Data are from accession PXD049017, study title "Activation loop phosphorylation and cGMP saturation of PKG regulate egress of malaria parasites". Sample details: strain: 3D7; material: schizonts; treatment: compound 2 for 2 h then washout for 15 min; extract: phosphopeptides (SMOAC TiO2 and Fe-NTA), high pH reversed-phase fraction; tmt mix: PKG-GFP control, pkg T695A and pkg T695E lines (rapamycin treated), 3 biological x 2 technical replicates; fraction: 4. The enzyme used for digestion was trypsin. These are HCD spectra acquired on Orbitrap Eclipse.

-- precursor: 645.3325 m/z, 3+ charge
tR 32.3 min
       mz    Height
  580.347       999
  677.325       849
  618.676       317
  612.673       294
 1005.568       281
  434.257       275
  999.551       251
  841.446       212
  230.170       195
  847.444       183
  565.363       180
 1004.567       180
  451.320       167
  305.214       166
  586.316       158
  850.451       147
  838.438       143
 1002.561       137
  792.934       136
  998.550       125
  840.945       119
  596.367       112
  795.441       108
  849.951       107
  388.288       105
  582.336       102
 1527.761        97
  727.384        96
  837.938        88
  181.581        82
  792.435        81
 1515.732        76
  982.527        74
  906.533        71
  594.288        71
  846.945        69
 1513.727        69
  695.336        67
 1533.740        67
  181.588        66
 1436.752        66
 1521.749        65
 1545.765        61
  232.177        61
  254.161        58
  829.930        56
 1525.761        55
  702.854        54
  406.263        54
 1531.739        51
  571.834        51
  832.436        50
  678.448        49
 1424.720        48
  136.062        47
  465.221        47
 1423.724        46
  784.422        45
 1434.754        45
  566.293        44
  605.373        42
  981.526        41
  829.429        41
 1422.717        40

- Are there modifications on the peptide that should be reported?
  Yes, as follows: a TMTpro tag on the N-terminus, carbamidomethylation on C2, phosphorylation on T3 and a TMTpro tag on K10.

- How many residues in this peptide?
  Residues: 10.

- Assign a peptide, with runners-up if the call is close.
  (tmtpro)-EC(cam)T(ph)PRNNINK(tmtpro) - 99%

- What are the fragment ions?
  305.214: intact tag, 406.263: a(1), 434.257: b(1), 451.320: y(1), 565.363: y(2), 566.293: a(2), 571.834: y(7)-17^2+, 580.347: y(7)^2+, 594.288: b(2), 612.673: prec-98^3+, 677.325: b(3)-98, 678.448: y(3), 906.533: y(5)